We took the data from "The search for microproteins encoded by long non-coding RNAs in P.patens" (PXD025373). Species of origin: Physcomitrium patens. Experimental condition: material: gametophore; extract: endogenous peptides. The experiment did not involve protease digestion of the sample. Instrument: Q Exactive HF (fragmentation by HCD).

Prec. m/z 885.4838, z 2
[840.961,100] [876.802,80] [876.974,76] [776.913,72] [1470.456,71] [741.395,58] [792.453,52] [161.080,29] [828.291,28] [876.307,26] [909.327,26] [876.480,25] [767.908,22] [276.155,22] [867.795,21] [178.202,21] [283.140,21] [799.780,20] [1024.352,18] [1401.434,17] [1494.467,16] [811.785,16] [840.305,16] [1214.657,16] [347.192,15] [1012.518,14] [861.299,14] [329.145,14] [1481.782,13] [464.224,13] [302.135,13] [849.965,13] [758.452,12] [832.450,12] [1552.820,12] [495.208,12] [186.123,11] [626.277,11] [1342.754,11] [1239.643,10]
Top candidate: ADAAVKNARDNLNKAKA
Estimated confidence: 99%
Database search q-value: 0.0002
From protein: Uncharacterized protein (LOC112272658, A0A2K1IX92)
Position in protein: 153-169
Organism: Physcomitrium patens
Neutral mass: 1768.953 Da
Order not fixed by the main ion series: N7-A8, R9-D10, N11-L12, N13-K14
Assigned peaks: 758.452 is y7+; 1214.657 is y11+; 1342.754 is y12+ +K; 792.453 is y15++ +AAV; 849.965 is y16++ +D; 329.145 is b4+; 741.395 is b8+; 1012.518 is b10+ +RD; 1239.643 is b12+ +NL; 1481.782 is b14+ +NK; 1552.820 is b15+ +A; 776.913 is b15++; 840.961 is b16++ +K; 767.908 is b15-H2O++; 832.450 is b16-NH3++; 876.480 is precursor-H2O++; 876.974 is precursor-NH3++